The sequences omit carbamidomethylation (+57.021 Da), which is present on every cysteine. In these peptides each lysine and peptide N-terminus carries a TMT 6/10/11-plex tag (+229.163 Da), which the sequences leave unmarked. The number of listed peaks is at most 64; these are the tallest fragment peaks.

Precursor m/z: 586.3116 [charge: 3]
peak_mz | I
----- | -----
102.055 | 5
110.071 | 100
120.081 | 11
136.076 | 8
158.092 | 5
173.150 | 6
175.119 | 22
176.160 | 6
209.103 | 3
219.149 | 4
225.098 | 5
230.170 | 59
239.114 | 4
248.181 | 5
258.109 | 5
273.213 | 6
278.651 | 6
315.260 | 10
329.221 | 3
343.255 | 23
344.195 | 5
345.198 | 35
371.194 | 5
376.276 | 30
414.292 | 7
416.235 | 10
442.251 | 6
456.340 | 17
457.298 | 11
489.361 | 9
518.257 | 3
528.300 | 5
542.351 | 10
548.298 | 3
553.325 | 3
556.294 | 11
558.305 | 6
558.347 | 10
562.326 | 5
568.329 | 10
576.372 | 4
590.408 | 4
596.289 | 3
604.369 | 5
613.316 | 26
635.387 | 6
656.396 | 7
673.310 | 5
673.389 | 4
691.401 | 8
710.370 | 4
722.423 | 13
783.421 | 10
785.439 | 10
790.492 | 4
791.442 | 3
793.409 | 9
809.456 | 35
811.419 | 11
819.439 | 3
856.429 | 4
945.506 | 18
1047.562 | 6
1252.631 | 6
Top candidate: DPNGPTHSSTLFVR, very high, 99%
PTMs: only the fixed ones
Mass error: +1.3 ppm
Cleavages seen: 10 of 13
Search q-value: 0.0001
Protein: Telomeric repeat-binding factor 2-interacting protein 1 (TERF2IP, Q9NYB0)
Location: 10-23
Species: Homo sapiens
Observed mass: 1755.913 Da
Identified fragments: imm H at 110.071; tag ion at 230.170; b1 at 345.198; y7 at 809.456; b4 at 613.316; y1 at 175.119; y6 at 722.423; b6 at 811.419; imm F at 120.081; b3 at 556.294; a6 at 783.421; b6-H2O at 793.409; y5 at 635.387; b2 at 442.251; y9 at 1047.562; internal HS at 225.098; a3 at 528.300; y1-NH3 at 158.092; b5 at 710.370; internal TH at 239.114; b4-NH3 at 596.289; y7-H2O at 791.442; b8++ at 518.257

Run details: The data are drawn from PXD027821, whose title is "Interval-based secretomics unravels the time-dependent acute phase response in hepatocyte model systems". The material is from Homo sapiens. The study measures time-resolved protein secretion of the hepatocyte cell lines HepG2 and HepaRG after acute-phase stimulation with IL1b or IL6, using short serum-free collection windows over several days. It also tests ADAM and matrix metalloprotease inhibitors, such as TAPI-0, for their effect on cell surface shedding. Samples were multiplexed with TMT labels. Sample conditions: material: secretome (cell culture supernatant). Proteins were subjected to digestion with trypsin. Acquisition instrument: Q Exactive.